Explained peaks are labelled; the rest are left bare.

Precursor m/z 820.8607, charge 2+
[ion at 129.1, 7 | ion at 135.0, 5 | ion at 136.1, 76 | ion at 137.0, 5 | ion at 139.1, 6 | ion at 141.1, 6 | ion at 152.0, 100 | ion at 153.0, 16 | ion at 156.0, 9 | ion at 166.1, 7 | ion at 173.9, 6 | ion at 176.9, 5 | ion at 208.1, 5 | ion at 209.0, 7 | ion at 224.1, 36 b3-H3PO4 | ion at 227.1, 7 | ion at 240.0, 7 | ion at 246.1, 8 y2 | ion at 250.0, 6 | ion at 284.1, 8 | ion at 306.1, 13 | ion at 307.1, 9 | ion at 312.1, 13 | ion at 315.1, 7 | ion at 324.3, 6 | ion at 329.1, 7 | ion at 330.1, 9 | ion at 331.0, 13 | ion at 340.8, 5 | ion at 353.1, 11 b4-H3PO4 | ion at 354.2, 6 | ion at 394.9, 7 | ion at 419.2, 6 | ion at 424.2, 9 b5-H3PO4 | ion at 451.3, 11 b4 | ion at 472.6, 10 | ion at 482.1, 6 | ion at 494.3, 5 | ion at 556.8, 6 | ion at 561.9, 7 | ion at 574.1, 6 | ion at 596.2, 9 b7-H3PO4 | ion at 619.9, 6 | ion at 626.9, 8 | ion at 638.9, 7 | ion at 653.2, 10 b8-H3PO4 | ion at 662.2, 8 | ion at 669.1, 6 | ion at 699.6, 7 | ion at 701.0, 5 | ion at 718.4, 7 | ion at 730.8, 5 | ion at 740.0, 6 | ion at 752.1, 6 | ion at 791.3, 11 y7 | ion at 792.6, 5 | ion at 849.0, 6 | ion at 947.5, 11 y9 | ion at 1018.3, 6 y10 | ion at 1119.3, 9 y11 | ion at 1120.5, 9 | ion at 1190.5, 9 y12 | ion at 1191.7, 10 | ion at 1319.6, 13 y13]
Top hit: S(+79.97)PGEATAGVSTLDEAR
Conf.: 0.99
Lower-ranked matches: none found
PTMs: phosphorylation on S1 | Calculated monoisotopic mass: 1639.7091 Da | Precursor mass error: -1.3 ppm | Matched intensity: 23% | Protein's organism: Mus musculus | Neutral mass: 1639.707 Da | Residues whose order the peaks leave open: S1-G3, G8-V9, S10-E14, A15-R16

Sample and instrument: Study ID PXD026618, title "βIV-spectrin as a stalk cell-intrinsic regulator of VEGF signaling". The biological material was derived from Mus musculus. Sample details: material: endothelial cells; extract: phosphopeptide enrichment, TiO2. For these measurements the instrument was Orbitrap Fusion Lumos. Low-resolution MS/MS; allow 0.5 m/z on fragment masses.